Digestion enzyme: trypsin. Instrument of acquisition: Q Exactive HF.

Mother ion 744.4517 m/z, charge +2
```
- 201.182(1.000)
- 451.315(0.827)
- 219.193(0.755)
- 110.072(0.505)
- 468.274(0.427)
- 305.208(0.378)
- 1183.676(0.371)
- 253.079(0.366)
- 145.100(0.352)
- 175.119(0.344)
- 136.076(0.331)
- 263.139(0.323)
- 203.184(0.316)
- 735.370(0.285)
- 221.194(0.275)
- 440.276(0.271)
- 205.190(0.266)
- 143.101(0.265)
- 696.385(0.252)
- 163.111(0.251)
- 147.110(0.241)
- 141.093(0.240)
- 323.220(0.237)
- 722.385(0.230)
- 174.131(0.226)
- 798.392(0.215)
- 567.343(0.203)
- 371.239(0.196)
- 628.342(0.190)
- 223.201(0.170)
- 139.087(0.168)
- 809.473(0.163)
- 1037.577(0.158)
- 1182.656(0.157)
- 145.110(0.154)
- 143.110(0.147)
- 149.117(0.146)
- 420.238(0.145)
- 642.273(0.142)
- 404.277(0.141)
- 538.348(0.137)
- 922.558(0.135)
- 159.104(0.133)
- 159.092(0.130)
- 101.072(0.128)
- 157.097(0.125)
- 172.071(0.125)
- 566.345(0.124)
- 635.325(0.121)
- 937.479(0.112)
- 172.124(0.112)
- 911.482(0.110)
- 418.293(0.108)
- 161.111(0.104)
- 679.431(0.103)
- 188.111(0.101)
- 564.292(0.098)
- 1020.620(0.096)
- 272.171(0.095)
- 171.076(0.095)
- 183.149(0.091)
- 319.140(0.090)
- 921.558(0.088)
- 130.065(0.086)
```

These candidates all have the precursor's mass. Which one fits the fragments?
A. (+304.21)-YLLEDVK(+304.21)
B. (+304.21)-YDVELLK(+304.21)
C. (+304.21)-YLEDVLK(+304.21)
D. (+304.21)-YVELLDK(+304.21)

Choice D ((+304.21)-YVELLDK(+304.21)). Matched b and y ions: 4 for A, 4 for B, 4 for C and 11 for D.

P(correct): 0.99
Peak labels:
136.076,imm Y
440.276,a1+
451.315,y1+
468.274,b1+
566.345,y2+
567.343,b2+
679.431,y3+
696.385,b3+
809.473,b4+
921.558,y5+
922.558,b5+
1020.620,y6+
1037.577,b6+